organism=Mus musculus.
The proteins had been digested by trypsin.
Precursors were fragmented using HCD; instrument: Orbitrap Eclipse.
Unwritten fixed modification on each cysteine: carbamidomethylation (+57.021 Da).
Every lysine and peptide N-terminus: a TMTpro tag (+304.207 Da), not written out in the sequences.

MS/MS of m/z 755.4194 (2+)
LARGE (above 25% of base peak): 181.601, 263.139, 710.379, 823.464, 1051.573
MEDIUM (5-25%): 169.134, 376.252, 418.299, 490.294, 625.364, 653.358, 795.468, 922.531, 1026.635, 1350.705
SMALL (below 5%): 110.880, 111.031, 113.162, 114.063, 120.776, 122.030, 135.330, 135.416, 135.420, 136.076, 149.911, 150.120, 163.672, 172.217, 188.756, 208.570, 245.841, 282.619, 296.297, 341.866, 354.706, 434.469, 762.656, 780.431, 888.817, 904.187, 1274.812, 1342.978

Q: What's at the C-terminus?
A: F = phenylalanine.

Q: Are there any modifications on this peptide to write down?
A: No.

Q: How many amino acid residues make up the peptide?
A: Its length is 11 residues.

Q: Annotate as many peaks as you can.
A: 263.14 y2; 376.25 b1; 490.29 b2; 653.36 b3; 710.38 b4; 823.46 b5; 922.53 b6; 1051.57 b7; 625.36 a3; 795.47 a5; 136.08 Y immonium

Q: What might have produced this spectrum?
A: ANYGLVEPVPF
Estimated confidence: 99%

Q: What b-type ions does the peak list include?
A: b1, b2, b3, b4, b5, b6 and b7.

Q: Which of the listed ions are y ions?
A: y2.

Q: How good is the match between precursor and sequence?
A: The error is +2.8 ppm relative to the theoretical m/z of 755.4173.

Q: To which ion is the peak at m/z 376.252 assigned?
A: The ion b1 accounts for m/z 376.252: the first residue (A), charge 1+.